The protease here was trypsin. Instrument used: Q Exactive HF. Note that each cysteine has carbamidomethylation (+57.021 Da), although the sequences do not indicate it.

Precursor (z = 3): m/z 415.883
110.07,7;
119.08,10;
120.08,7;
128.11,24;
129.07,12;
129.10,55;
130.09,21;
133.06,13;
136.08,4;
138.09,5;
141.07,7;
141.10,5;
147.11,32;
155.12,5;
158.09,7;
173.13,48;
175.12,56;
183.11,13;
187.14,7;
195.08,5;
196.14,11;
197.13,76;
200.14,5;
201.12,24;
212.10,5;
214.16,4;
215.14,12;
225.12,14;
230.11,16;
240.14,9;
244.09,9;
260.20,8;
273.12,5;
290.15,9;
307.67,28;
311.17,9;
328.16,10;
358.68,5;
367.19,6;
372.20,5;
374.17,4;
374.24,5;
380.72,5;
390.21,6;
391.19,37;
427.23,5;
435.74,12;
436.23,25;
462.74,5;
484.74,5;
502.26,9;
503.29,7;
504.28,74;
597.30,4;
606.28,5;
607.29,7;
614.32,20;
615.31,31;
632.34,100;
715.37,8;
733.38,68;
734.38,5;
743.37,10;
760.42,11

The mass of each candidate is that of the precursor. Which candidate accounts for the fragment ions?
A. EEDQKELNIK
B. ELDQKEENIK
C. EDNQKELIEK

B: ELDQKEENIK. Matches among the b and y ions: 3 for A, 10 for B and 1 for C.

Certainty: almost certain
Peak identities: 147.11 y1 | 260.20 y2 | 374.24 y3 | 503.29 y4 | 632.34 y5 | 760.42 y6 | 380.72 y6^2 | 502.26 y8^2 | 614.32 b5 | 743.37 b6 | 129.10 y1-H2O | 130.09 y1-NH3 | 372.20 y6-NH3^2 | 435.74 y7-H2O^2 | 436.23 y7-NH3^2 | 225.12 b2-H2O | 597.30 b5-NH3 | 215.14 a2